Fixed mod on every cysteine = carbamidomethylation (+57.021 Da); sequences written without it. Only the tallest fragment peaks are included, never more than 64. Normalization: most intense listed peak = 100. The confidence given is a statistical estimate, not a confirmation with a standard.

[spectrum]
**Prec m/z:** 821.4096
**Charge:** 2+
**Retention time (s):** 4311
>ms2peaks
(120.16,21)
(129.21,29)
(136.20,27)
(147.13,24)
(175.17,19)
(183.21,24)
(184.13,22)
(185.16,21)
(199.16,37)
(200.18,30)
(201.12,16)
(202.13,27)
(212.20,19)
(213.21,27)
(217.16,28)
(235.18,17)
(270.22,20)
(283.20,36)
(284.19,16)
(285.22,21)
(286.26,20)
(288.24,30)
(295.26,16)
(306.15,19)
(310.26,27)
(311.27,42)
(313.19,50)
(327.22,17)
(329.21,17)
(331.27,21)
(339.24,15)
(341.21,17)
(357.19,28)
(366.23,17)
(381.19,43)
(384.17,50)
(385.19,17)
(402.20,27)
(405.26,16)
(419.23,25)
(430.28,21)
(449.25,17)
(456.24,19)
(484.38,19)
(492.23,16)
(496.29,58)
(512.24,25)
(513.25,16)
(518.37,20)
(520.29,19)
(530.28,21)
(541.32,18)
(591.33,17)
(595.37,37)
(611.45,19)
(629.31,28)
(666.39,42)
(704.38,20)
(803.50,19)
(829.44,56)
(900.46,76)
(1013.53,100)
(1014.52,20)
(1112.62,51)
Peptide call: GGSEAQVIAYAVDAYK (prob. 99%)
Molecular formula: C73H112N18O25 | Share of listed intensity explained: 49% | Cleavages seen: 13 of 15 | Protein: Uncharacterized protein (SPN3US_0078, G5DEH1) | Organism: Salmonella phage | Measured neutral mass: 1640.805 Da
Labelled peaks: 147.13 is y1 | 310.26 is y2 | 381.19 is y3 | 496.29 is y4 | 595.37 is y5 | 666.39 is y6 | 829.44 is y7 | 900.46 is y8 | 1013.53 is y9 | 1112.62 is y10 | 202.13 is b3 | 331.27 is b4 | 402.20 is b5 | 530.28 is b6 | 629.31 is b7 | 129.21 is y1-H2O | 313.19 is b4-H2O | 384.17 is b5-H2O | 512.24 is b6-H2O | 136.20 is imm Y | 385.19 is b5-H2O isotope | 1014.52 is y9 isotope

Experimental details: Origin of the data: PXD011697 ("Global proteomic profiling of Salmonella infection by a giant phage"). Species sampled: Salmonella phage SPN3US. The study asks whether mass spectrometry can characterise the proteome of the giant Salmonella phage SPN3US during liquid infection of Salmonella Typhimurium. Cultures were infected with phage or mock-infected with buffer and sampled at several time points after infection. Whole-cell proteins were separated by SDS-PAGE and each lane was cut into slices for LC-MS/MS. Protease used: trypsin. What were the spectra measured on? Orbitrap Fusion Lumos. Fragment m/z values are accurate only to about 0.5.